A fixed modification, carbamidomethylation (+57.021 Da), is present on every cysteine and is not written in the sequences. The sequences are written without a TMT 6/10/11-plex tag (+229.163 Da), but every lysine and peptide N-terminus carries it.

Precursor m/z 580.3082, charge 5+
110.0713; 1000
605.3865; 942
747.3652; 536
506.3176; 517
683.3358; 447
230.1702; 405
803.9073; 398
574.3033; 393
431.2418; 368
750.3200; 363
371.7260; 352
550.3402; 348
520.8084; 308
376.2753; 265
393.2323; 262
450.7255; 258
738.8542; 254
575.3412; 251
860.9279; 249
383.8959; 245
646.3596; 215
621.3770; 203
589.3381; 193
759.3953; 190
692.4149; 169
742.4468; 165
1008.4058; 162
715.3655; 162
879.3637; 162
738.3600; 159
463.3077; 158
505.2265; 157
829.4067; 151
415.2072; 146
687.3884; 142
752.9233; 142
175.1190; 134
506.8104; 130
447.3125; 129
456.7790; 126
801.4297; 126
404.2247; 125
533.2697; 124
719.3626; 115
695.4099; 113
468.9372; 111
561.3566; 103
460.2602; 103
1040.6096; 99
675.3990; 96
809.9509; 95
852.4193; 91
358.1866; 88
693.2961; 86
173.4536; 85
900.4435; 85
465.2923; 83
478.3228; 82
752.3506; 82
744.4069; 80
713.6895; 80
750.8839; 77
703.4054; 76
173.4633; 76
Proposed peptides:
#1 YIVHLGQHNLQKEEGCEQTR	confident, 99%
Calculated mass: 2896.5020 Da
Cleavages seen: 17 of 19
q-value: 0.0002
From protein: Kallikrein-11 (KLK11, Q9UBX7)
Taxon: Homo sapiens
Order not shown by the fragments: L5-G6, Q18-T19
Matched peaks:
immonium H	110.0713
y1+	175.1190
tag ion	230.1702
b4++	371.7260
b1+	393.2323
y3+	404.2247
b9+++	431.2418
b6++	456.7790
b10+++	468.9372
a2+	478.3228
b2+	506.3176
b7++	520.8084
y4+	533.2697
b8++	589.3381
b3+	605.3865
b9++	646.3596
y9++	683.3358
y5+	693.2961
y16+++	719.3626
y10-H2O++	738.3600
y10-NH3++	738.8542
b4+	742.4468
internal QKEE	744.4069
y10++	747.3652
y6+	750.3200
y11++	803.9073
y12-NH3++	852.4193
y12++	860.9279
y7+	879.3637
y8+	1008.4058
b7+	1040.6096

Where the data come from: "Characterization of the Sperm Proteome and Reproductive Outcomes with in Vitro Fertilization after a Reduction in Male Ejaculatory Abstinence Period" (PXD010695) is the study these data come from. The material is from Homo sapiens. The sample: material: sperm from semen; clinical group: normal. Enzyme: trypsin. Spectra were acquired by HCD fragmentation; the instrument was Orbitrap Fusion.